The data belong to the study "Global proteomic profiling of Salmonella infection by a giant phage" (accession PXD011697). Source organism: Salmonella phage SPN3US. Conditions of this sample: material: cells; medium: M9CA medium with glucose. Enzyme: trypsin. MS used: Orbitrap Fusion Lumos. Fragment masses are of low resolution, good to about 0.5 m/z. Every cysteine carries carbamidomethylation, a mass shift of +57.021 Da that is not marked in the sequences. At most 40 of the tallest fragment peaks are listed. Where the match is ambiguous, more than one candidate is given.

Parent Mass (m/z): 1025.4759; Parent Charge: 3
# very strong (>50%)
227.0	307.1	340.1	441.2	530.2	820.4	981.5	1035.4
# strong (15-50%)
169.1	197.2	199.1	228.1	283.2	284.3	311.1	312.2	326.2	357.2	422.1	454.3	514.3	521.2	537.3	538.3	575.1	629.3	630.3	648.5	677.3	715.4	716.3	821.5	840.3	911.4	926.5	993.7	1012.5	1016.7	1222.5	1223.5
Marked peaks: b7 = 820.4; b4-H2O = 530.2; y2 = 307.1; b9 = 1035.4; y3 = 422.1; y6 = 677.3; y4 = 521.2; y9 = 1012.5; y7 = 840.3; b8++ = 454.3; y8 = 911.4; b11++ = 648.5
Assignment: RFDETGNSQIM(ox)VEPVEDVTAYGVVDCK
Est. probability: 0.99
Mods: oxidation on M11; Molecular formula: C130H204N34O48S2; Mass error: +1.6 ppm; Matched intensity: 32%; Bonds covered: 11 of 26; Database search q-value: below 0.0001; Order not fixed by the main ion series: R1-N7, I10-M11, V12-V18, G22-V23, C26-K27